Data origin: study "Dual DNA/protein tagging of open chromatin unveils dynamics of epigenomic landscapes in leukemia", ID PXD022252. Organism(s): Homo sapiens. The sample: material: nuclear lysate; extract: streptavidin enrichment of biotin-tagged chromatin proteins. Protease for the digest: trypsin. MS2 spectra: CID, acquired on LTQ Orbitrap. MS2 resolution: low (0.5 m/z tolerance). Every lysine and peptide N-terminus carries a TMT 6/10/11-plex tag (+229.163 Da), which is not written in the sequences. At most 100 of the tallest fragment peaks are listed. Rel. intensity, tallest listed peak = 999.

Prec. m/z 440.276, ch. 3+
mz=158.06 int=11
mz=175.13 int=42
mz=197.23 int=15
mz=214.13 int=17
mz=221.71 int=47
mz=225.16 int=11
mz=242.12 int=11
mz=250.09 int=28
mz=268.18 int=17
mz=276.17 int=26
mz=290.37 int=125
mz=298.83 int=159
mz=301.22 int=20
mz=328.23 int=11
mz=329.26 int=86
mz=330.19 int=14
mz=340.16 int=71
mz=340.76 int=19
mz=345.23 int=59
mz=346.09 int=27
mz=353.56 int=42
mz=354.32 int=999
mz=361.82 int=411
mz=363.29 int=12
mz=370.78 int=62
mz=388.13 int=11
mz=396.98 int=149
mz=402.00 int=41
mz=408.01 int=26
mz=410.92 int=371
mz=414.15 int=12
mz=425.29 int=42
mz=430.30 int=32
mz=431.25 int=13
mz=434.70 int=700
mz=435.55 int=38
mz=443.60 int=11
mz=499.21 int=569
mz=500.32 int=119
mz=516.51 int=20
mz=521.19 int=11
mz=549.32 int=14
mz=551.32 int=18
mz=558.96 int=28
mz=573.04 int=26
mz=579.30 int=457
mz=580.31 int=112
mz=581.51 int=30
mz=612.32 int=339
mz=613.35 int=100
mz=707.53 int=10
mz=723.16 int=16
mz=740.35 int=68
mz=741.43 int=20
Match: VIHQLGPGLR
Reliability: 99%
Formula: C57[13C]4H104N17[15N]O14
Explained intensity: 62%
Bonds covered: 6 of 9
Protein: Mitochondrial import receptor subunit TOM40 homolog (TOMM40, O96008)
Protein positions: 164-173
Precursor neutral mass: 1317.806 Da
Specificity: one end was not made by the enzyme
Residues the ladder does not order: I2-H3, G6-P7, G8-L9
Marked peaks:
y(1): 175.13
y(5)(2+): 250.09
b(3)(2+): 290.37
b(1): 329.26
y(3): 345.23
b(4)(2+): 354.32
y(7)(2+): 370.78
b(5)(2+): 410.92
y(5): 499.21
y(5) M+1: 500.32
b(9)(2+): 573.04
b(3): 579.30
b(3) M+1: 580.31
y(6): 612.32
y(6) M+1: 613.35
y(7): 740.35
y(7) M+1: 741.43